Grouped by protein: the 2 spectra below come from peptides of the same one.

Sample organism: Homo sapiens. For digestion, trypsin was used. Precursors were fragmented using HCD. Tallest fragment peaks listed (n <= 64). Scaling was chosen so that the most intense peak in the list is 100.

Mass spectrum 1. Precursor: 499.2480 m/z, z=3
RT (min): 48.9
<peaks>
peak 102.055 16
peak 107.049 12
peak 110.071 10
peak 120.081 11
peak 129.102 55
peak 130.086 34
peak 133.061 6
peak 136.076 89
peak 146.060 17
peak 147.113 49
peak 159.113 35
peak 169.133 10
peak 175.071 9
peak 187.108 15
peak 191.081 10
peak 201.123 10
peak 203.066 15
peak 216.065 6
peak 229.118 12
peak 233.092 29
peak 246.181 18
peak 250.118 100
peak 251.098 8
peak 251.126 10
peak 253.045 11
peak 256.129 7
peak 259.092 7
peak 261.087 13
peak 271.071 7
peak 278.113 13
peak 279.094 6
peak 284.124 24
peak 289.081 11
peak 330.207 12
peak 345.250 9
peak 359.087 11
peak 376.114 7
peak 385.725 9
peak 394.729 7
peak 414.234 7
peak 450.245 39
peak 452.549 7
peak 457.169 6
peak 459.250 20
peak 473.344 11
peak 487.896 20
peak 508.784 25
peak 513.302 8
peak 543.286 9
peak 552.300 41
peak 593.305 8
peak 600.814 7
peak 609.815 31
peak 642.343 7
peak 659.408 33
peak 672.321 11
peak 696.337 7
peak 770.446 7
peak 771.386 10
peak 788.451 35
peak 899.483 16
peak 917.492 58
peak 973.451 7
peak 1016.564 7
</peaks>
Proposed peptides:
- NYDSVEEGEKVVK	very high, 99%
Identified fragments:
<peaks>
peak 102.055 16 (immonium E)
peak 107.049 12 (?)
peak 110.071 10 (?)
peak 120.081 11 (?)
peak 129.102 55 (y1-H2O)
peak 130.086 34 (y1-NH3)
peak 133.061 6 (?)
peak 136.076 89 (immonium Y)
peak 146.060 17 (?)
peak 147.113 49 (y1)
peak 159.113 35 (internal-SV-CO)
peak 169.133 10 (?)
peak 175.071 9 (internal-DS-CO)
peak 187.108 15 (internal-SV)
peak 191.081 10 (?)
peak 201.123 10 (internal-VE-CO)
peak 203.066 15 (internal-DS)
peak 216.065 6 (?)
peak 229.118 12 (internal-VE)
peak 233.092 29 (?)
peak 246.181 18 (y2)
peak 250.118 100 (a2)
peak 251.098 8 (?)
peak 251.126 10 (?)
peak 253.045 11 (?)
peak 256.129 7 (?)
peak 259.092 7 (internal-EE)
peak 261.087 13 (b2-NH3)
peak 271.071 7 (?)
peak 278.113 13 (b2)
peak 279.094 6 (?)
peak 284.124 24 (?)
peak 289.081 11 (?)
peak 330.207 12 (y6^2)
peak 345.250 9 (y3)
peak 359.087 11 (?)
peak 376.114 7 (b3-NH3)
peak 385.725 9 (y7-H2O^2)
peak 394.729 7 (y7^2)
peak 414.234 7 (internal-GEKV)
peak 450.245 39 (y8-H2O^2)
peak 452.549 7 (?)
peak 457.169 6 (?)
peak 459.250 20 (y8^2)
peak 473.344 11 (y4)
peak 487.896 20 (?)
peak 508.784 25 (y9^2)
peak 513.302 8 (?)
peak 543.286 9 (?)
peak 552.300 41 (y10^2)
peak 593.305 8 (?)
peak 600.814 7 (y11-H2O^2)
peak 609.815 31 (y11^2)
peak 642.343 7 (?)
peak 659.408 33 (y6)
peak 672.321 11 (?)
peak 696.337 7 (?)
peak 770.446 7 (y7-H2O)
peak 771.386 10 (?)
peak 788.451 35 (y7)
peak 899.483 16 (y8-H2O)
peak 917.492 58 (y8)
peak 973.451 7 (?)
peak 1016.564 7 (y9)
</peaks>

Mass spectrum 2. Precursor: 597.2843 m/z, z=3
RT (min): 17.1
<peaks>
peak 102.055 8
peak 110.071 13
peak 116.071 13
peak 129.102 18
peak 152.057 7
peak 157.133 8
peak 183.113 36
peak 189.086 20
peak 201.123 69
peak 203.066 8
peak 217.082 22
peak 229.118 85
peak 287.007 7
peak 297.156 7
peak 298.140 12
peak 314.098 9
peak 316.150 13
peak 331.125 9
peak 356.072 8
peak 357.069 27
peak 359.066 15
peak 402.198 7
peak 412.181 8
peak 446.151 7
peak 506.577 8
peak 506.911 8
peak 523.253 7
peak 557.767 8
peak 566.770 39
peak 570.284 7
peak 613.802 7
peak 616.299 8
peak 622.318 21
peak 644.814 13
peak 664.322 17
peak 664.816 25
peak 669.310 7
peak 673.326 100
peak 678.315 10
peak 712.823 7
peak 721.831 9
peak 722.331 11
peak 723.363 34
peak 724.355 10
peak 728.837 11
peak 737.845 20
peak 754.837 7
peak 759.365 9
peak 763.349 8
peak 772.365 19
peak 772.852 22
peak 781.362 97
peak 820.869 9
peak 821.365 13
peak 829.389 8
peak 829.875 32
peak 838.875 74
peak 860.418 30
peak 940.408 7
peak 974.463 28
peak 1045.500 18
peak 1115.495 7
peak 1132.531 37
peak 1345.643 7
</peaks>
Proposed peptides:
- IDSEGGVSANHTSRATST	high, 90%
Identified fragments:
<peaks>
peak 102.055 8 (y1-H2O)
peak 110.071 13 (immonium H)
peak 116.071 13 (?)
peak 129.102 18 (?)
peak 152.057 7 (?)
peak 157.133 8 (?)
peak 183.113 36 (?)
peak 189.086 20 (y2-H2O)
peak 201.123 69 (a2)
peak 203.066 8 (internal-DS)
peak 217.082 22 (internal-SE)
peak 229.118 85 (b2)
peak 287.007 7 (?)
peak 297.156 7 (?)
peak 298.140 12 (b3-H2O)
peak 314.098 9 (?)
peak 316.150 13 (b3)
peak 331.125 9 (internal-SEGG)
peak 356.072 8 (?)
peak 357.069 27 (?)
peak 359.066 15 (?)
peak 402.198 7 (?)
peak 412.181 8 (?)
peak 446.151 7 (?)
peak 506.577 8 (?)
peak 506.911 8 (?)
peak 523.253 7 (y10^2)
peak 557.767 8 (y11-H2O^2)
peak 566.770 39 (y11^2)
peak 570.284 7 (?)
peak 613.802 7 (?)
peak 616.299 8 (y12^2)
peak 622.318 21 (y6)
peak 644.814 13 (y13^2)
peak 664.322 17 (y14-H2O^2)
peak 664.816 25 (y14-NH3^2)
peak 669.310 7 (?)
peak 673.326 100 (y14^2)
peak 678.315 10 (?)
peak 712.823 7 (?)
peak 721.831 9 (?)
peak 722.331 11 (?)
peak 723.363 34 (y7)
peak 724.355 10 (?)
peak 728.837 11 (y15-H2O^2)
peak 737.845 20 (y15^2)
peak 754.837 7 (?)
peak 759.365 9 (?)
peak 763.349 8 (?)
peak 772.365 19 (?)
peak 772.852 22 (y16-NH3^2)
peak 781.362 97 (y16^2)
peak 820.869 9 (?)
peak 821.365 13 (?)
peak 829.389 8 (?)
peak 829.875 32 (y17-H2O^2)
peak 838.875 74 (y17^2)
peak 860.418 30 (y8)
peak 940.408 7 (?)
peak 974.463 28 (y9)
peak 1045.500 18 (y10)
peak 1115.495 7 (y11-NH3)
peak 1132.531 37 (y11)
peak 1345.643 7 (y14)
</peaks>

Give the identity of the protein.
Peroxisomal multifunctional enzyme type 2 (HSD17B4, P51659).

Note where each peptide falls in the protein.
NYDSVEEGEKVVK (72-84), IDSEGGVSANHTSRATST (302-319).

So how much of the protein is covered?
They cover 31 of 736 residues (4%).